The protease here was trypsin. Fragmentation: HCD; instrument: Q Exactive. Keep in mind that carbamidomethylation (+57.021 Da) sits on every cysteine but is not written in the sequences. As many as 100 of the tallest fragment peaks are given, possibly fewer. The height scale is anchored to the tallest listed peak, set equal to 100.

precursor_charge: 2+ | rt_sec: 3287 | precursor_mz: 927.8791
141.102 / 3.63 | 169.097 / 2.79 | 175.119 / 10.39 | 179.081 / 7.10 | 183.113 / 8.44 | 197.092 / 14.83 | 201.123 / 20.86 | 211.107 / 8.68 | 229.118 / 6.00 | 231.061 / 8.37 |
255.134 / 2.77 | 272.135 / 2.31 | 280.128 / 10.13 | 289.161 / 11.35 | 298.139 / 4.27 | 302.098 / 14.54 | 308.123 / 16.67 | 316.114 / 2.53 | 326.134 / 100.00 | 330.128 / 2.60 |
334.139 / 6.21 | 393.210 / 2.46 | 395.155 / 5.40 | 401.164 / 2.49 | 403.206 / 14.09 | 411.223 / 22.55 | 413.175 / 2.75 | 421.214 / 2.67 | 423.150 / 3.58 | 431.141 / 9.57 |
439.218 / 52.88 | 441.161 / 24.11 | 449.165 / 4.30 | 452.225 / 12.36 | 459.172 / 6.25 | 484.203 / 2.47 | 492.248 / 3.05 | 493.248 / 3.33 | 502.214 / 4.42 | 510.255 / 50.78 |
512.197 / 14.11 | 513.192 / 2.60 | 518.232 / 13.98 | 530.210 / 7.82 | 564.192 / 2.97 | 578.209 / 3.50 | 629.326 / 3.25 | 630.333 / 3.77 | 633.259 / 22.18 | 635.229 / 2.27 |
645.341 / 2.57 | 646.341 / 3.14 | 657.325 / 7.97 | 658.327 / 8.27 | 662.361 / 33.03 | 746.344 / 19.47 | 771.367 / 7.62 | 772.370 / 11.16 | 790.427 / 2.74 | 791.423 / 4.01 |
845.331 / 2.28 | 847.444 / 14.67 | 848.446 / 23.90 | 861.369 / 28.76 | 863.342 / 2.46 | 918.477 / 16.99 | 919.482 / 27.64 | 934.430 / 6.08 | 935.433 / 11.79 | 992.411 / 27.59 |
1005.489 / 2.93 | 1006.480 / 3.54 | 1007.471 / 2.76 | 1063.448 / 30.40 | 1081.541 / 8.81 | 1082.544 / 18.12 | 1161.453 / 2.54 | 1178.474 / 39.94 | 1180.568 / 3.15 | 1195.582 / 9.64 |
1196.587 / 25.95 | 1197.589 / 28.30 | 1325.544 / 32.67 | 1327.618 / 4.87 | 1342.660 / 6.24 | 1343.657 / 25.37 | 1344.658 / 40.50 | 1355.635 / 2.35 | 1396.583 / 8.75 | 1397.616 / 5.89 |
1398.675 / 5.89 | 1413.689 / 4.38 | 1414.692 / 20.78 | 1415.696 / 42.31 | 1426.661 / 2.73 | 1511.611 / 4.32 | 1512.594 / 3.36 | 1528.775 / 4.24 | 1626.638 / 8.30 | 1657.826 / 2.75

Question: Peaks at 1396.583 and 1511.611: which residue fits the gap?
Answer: Observed difference: 115.028. Matching residue: aspartate (D). Residue mass: 115.027.

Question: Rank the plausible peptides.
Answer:
* EVDDAFDAMDIDDNNR: very high, 99%

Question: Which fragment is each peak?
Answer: y1 (175.119); a2 (201.123); b2-H2O (211.107); b2 (229.118); y2-NH3 (272.135); y2 (289.161); internal-DDA (302.098); b3-H2O (326.134); internal-VDD (330.128); internal-DAF (334.139); internal-VDDA (401.164); y3 (403.206); b4-H2O (441.161); internal-DDAF (449.165); b4 (459.172); a5 (502.214); b5-H2O (512.197); y4 (518.232); b5 (530.210); y5 (633.259); y6 (746.344); b8-H2O (845.331); y7 (861.369); b8 (863.342); y8 (992.411); y9 (1063.448); y10-NH3 (1161.453); y10 (1178.474); y11 (1325.544); y12 (1396.583); y13 (1511.611); y14 (1626.638)